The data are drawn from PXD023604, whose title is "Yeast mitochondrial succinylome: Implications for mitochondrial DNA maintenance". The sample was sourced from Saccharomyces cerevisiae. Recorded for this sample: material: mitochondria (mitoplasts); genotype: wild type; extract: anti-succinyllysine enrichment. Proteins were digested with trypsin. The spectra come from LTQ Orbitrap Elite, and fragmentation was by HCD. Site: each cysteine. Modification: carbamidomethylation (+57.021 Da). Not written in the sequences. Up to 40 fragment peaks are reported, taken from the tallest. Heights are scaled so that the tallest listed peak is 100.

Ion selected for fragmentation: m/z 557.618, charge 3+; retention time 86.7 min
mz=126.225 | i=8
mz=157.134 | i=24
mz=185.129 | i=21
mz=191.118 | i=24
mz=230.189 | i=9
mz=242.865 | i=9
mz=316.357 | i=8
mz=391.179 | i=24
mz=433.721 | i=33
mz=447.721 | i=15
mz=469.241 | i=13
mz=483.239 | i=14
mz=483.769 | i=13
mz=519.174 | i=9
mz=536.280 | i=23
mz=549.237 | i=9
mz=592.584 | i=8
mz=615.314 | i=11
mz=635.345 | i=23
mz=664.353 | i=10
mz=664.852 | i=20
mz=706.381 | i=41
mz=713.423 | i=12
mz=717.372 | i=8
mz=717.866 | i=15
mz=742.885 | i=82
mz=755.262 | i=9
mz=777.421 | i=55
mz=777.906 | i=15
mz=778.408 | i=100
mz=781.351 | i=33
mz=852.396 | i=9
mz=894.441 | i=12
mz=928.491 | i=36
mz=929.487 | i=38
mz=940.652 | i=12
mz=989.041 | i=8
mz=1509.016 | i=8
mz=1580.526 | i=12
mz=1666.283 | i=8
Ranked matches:
* HKAEEEGIAAVEM(ox)LK	probable
Chemical formula: C71H119N19O25S | Intensity explained: 30% | Cleavages seen: 5 of 14 | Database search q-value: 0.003 | Protein match: Dihydrolipoyl dehydrogenase, mitochondrial (LPD1, P09624) | Location: 355-369 | Measured neutral mass: 1669.832 Da | Termini: one end was not made by the enzyme | Stretches of unproven order: H1-G7, E12-K15
Matched peaks: 391.179 -> b7(2+), 447.721 -> b8(2+), 483.239 -> b9(2+), 536.280 -> y4, 635.345 -> y5, 706.381 -> y6, 713.423 -> y7-CH4SO, 777.421 -> y7, 781.351 -> b7, 894.441 -> b8